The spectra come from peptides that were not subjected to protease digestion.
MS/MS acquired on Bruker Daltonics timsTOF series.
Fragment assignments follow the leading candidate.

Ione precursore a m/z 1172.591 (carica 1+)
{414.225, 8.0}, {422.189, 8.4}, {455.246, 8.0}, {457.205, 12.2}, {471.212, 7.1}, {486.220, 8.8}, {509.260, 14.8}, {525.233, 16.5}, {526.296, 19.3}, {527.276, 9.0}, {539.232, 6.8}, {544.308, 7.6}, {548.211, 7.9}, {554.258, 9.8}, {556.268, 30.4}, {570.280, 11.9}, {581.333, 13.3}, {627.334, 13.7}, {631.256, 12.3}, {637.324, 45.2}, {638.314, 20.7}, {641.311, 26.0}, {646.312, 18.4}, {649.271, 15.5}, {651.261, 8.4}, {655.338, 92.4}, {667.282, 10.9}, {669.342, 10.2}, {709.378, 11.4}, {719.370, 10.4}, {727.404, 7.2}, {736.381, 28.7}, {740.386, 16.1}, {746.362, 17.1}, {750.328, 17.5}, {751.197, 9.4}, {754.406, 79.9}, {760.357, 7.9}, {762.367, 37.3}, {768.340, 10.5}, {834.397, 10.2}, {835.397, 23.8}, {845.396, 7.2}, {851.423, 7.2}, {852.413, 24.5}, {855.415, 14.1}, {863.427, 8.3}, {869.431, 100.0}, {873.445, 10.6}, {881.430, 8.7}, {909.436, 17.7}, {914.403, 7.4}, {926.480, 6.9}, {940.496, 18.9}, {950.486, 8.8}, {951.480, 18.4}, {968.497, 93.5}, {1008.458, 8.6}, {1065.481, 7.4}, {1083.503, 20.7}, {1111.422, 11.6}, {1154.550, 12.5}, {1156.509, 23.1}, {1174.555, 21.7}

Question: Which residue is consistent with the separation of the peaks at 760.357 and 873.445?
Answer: The two peaks differ by 113.088; this matches leucine or isoleucine (L/I), residue mass 113.084.

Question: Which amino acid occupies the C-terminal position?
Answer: Residue: tryptophan (W).

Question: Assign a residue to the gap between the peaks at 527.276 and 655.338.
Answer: Here the gap is 128.062, a match for glutamine (Q) with its residue mass of 128.059.

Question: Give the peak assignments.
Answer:
int. NQVD 457.205
b5 527.276
a6 627.334
b6-H2O 637.324
b6-NH3 638.314
y5 646.312
b6 655.338
b7 754.406
y6 760.357
b8-H2O 851.423
b8-NH3 852.413
b8 869.431
y7 873.445
y8-H2O 926.480
a9 940.496
b9-H2O 950.486
b9-NH3 951.480
b9 968.497

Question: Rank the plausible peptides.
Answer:
1. EVALNQVDVW - secure